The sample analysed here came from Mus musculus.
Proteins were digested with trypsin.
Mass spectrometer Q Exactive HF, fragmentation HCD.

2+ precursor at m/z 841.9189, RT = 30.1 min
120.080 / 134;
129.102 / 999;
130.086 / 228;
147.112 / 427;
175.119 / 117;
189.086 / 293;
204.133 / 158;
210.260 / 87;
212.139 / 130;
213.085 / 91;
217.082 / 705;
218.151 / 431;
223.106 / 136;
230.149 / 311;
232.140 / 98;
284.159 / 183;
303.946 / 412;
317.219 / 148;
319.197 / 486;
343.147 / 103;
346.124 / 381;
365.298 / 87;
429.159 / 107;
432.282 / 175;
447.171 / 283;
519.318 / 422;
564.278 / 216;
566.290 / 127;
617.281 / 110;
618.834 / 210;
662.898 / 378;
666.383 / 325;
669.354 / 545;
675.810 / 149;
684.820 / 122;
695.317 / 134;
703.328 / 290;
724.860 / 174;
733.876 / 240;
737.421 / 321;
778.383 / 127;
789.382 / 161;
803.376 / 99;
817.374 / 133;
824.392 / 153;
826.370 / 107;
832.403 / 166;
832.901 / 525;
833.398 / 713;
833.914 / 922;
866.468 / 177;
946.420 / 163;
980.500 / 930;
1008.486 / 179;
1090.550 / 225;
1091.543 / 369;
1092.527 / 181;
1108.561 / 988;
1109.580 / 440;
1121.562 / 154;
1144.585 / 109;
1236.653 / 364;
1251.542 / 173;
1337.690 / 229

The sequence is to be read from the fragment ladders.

At charge 2+, a precursor m/z of 841.9189 gives a neutral mass of 1681.823 Da.

y series, read from the C-terminus, starting from water plus a proton (19.018):
y1 147.112: +128.094 = K
y2 218.151: +71.039 = A
y3 319.197: +101.046 = T
y4 432.282: +113.085 = L/I
y5 519.318: +87.036 = S
y6 666.383: +147.065 = F
y7 737.421: +71.038 = A
y8 866.468: +129.047 = E
y9 980.500: +114.032 = N
y10 1108.561: +128.061 = Q
y11 1236.653: +128.092 = K
y12 1337.690: +101.037 = T
End of the y ladder to MH+: 345.14 = residues not identified by this step

From the N-terminus, the b series, with one proton (1.007) as its origin:
b2 217.082: +216.075 = a mass that would fit D + T, or E + S
b3 346.124: +129.042 = E
b4 447.171: +101.047 = T
b6 703.328: +256.157 = a mass that would fit K + Q
b7 817.374: +114.046 = N
b8 946.420: +129.046 = E
b ion 1251.542: +305.122 = residues not identified by this step

Putting the steps together: {216.075}ETKQNEAFSLTAK. This is not a full sequence. L = Leu or Ile.

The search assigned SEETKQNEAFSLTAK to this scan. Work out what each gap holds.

The gap of 216.075 is SE, calculated 216.075.
Calculated mass 1681.816 Da; observed 1681.823 Da.

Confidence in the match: 99%
Matched peaks: 120.080: imm. F | 129.102: y1-18 | 130.086: y1-17 | 147.112: y1 | 189.086: a2 | 212.139: int TK-18 | 217.082: b2 | 218.151: y2 | 230.149: int TK | 319.197: y3 | 346.124: b3 | 429.159: b4-18 | 432.282: y4 | 447.171: b4 | 519.318: y5 | 617.281: b11-18^2 | 618.834: y11^2 | 666.383: y6 | 669.354: y12^2 | 703.328: b6 | 724.860: y13-18^2 | 733.876: y13^2 | 737.421: y7 | 789.382: y14-18^2 | 817.374: b7 | 832.901: prec-18^2 | 833.398: prec-17^2 | 866.468: y8 | 946.420: b8 | 980.500: y9 | 1090.550: y10-18 | 1091.543: y10-17 | 1108.561: y10 | 1236.653: y11 | 1251.542: b11 | 1337.690: y12